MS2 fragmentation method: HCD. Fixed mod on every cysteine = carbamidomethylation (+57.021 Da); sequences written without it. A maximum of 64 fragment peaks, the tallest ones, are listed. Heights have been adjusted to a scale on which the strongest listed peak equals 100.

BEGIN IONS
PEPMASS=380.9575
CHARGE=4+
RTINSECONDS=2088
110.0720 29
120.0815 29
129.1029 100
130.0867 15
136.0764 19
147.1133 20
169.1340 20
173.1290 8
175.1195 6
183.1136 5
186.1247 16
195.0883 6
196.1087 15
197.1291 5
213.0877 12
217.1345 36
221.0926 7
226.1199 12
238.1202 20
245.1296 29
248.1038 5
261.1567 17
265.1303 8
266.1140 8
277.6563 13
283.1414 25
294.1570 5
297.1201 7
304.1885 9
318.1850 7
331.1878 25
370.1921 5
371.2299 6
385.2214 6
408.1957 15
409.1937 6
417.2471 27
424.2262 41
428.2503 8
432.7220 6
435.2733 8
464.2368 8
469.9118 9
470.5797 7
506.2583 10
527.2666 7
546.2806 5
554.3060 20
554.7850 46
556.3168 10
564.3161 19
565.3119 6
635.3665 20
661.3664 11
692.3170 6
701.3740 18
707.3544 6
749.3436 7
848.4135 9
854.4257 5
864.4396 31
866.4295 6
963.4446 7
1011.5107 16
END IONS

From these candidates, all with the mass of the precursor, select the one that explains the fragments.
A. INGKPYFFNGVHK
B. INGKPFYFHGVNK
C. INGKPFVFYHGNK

Answer: B, INGKPFYFHGVNK. Counting the matched b and y ions gives 9 for A, 13 for B and 9 for C.

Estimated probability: 99%
Fragment matches:
| m/z | ion |
|---|---|
| 110.0720 | H immonium |
| 120.0815 | F immonium |
| 129.1029 | y1-18 |
| 130.0867 | y1-17 |
| 136.0764 | Y immonium |
| 147.1133 | y1 |
| 261.1567 | y2 |
| 277.6563 | y5^2 |
| 294.1570 | int(HGV) |
| 370.1921 | y9^3 |
| 408.1957 | int(PFY) |
| 417.2471 | y4 |
| 432.7220 | y7^2 |
| 469.9118 | y12^3 |
| 506.2583 | y8^2 |
| 554.3060 | y5 |
| 554.7850 | y9^2 |
| 692.3170 | int(PFYFH) |
| 701.3740 | y6 |
| 749.3436 | int(PFYFHG) |
| 864.4396 | y7 |
| 1011.5107 | y8 |